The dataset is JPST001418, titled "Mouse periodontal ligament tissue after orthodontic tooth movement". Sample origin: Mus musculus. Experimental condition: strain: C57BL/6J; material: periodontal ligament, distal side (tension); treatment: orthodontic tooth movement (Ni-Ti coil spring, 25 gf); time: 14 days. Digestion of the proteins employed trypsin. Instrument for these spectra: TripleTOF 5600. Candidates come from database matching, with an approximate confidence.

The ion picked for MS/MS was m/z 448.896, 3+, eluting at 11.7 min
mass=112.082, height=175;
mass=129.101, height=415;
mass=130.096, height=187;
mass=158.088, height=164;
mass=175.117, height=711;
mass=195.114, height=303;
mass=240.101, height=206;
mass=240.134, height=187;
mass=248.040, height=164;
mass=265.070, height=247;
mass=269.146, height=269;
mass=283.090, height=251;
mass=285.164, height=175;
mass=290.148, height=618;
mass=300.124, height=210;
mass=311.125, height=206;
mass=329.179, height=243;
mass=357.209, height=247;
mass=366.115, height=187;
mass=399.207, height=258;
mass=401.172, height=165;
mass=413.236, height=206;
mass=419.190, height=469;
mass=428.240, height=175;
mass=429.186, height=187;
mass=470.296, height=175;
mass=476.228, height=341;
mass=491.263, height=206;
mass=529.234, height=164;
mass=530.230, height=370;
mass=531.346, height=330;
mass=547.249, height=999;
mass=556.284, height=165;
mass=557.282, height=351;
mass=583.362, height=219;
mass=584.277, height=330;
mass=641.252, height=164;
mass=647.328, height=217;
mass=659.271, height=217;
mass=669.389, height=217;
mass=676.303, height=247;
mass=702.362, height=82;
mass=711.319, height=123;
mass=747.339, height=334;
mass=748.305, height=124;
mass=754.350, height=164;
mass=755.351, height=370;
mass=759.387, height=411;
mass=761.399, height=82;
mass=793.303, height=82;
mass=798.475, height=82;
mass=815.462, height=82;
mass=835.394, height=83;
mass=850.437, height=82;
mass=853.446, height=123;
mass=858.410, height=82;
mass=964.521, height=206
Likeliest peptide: VKELQAEQEDR [very strong]
PTMs: none; Formula: C55H93N17O22; Calculated mass: 1343.6681 Da; Share of listed intensity explained: 37%; Bonds covered: 8 of 10; Organism: Mus musculus; Observed mass: 1343.666 Da
Peak labels:
mass=112.082, height=175 (unknown);
mass=129.101, height=415 (unknown);
mass=130.096, height=187 (unknown);
mass=158.088, height=164 (unknown);
mass=175.117, height=711 (y1);
mass=195.114, height=303 (unknown);
mass=240.101, height=206 (unknown);
mass=240.134, height=187 (unknown);
mass=248.040, height=164 (unknown);
mass=265.070, height=247 (unknown);
mass=269.146, height=269 (unknown);
mass=283.090, height=251 (unknown);
mass=285.164, height=175 (unknown);
mass=290.148, height=618 (y2);
mass=300.124, height=210 (unknown);
mass=311.125, height=206 (unknown);
mass=329.179, height=243 (unknown);
mass=357.209, height=247 (b3);
mass=366.115, height=187 (unknown);
mass=399.207, height=258 (unknown);
mass=401.172, height=165 (y3-H2O);
mass=413.236, height=206 (unknown);
mass=419.190, height=469 (y3);
mass=428.240, height=175 (unknown);
mass=429.186, height=187 (y7-H2O²⁺);
mass=470.296, height=175 (b4);
mass=476.228, height=341 (unknown);
mass=491.263, height=206 (unknown);
mass=529.234, height=164 (y4-H2O);
mass=530.230, height=370 (y4-NH3);
mass=531.346, height=330 (unknown);
mass=547.249, height=999 (y4);
mass=556.284, height=165 (unknown);
mass=557.282, height=351 (unknown);
mass=583.362, height=219 (unknown);
mass=584.277, height=330 (unknown);
mass=641.252, height=164 (unknown);
mass=647.328, height=217 (unknown);
mass=659.271, height=217 (y5-NH3);
mass=669.389, height=217 (b6);
mass=676.303, height=247 (y5);
mass=702.362, height=82 (unknown);
mass=711.319, height=123 (unknown);
mass=747.339, height=334 (y6);
mass=748.305, height=124 (unknown);
mass=754.350, height=164 (unknown);
mass=755.351, height=370 (unknown);
mass=759.387, height=411 (unknown);
mass=761.399, height=82 (unknown);
mass=793.303, height=82 (unknown);
mass=798.475, height=82 (unknown);
mass=815.462, height=82 (unknown);
mass=835.394, height=83 (unknown);
mass=850.437, height=82 (unknown);
mass=853.446, height=123 (unknown);
mass=858.410, height=82 (unknown);
mass=964.521, height=206 (unknown)